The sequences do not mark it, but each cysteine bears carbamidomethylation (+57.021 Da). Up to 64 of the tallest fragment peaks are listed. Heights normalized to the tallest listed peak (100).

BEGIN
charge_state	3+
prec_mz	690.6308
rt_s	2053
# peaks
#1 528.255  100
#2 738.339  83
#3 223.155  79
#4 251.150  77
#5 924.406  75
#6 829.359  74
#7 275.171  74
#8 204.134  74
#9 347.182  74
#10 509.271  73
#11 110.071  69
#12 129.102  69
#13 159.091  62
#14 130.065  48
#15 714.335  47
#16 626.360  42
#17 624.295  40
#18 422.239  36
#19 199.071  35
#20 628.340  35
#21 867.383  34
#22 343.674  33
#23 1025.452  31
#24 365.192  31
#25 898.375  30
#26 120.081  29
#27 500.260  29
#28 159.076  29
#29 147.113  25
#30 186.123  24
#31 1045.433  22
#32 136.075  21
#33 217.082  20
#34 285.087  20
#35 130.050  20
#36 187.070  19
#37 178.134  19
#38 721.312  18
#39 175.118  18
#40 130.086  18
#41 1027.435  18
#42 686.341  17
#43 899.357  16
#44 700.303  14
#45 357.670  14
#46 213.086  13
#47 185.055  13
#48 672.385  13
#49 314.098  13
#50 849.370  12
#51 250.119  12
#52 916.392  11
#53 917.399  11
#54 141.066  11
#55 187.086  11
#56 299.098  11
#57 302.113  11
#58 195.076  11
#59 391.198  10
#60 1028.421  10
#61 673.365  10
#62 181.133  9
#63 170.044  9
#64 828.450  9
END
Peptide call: HINYWDSETGENDSFAGK, probability 0.99
Modified residues: none | Elemental formula: C90H124N24O33 | Precursor mass error: -2.7 ppm | Share of listed intensity explained: 78% | Source protein: WD repeat-containing protein 1 (WDR1, O75083) | Taxon: Homo sapiens
Assigned peaks:
528.255,b4
738.339,y7
223.155,a2
251.150,b2
924.406,y9
829.359,b6
275.171,y3
204.134,y2
347.182,b3-H2O
509.271,y5
110.071,imm. H
129.102,y1-H2O
159.091,imm. W
714.335,b5
624.295,y6
422.239,y4
199.071,int. SE-H2O
867.383,y8
1025.452,y10
365.192,b3
120.081,imm. F
500.260,a4
159.076,int. TG
147.113,y1
186.123,y2-H2O
1045.433,b8
136.075,imm. Y
217.082,int. SE
187.070,int. GE
721.312,y7-NH3
130.086,y1-NH3
686.341,a5
357.670,b5(2+)
849.370,y8-H2O
916.392,b7
917.399,b7 isotope
141.066,int. TG-H2O
302.113,int. WD
391.198,int. INY

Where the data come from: The sample was obtained from Homo sapiens. Dissociation method: HCD.